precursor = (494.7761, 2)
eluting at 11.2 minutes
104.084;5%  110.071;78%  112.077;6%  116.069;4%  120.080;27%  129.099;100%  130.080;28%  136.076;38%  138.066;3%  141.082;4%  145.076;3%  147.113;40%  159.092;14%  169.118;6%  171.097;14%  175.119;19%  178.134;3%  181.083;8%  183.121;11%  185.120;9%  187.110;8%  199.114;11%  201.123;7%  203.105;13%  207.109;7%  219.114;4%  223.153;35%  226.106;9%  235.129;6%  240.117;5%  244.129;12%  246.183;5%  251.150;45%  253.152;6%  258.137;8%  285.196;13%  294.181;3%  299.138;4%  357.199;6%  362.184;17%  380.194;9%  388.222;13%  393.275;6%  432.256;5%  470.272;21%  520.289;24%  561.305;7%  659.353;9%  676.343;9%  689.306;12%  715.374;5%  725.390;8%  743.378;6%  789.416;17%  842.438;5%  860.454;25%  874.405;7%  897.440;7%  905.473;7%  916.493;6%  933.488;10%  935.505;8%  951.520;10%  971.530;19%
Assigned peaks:
  147.113 y1
  246.183 y2
  432.256 y3
  561.305 y4
  676.343 y5
  789.416 y6
  860.454 y7
  743.378 b6
  842.438 b7
  159.092 imm W
Peptide call: KAIN(deam)EWVK
Match confidence: probable
Elemental formula: C46H73N11O13; Cleavages seen: 7 of 7; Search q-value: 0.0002; Residues whose order the peaks leave open: none

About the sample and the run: Protease for the digest: trypsin.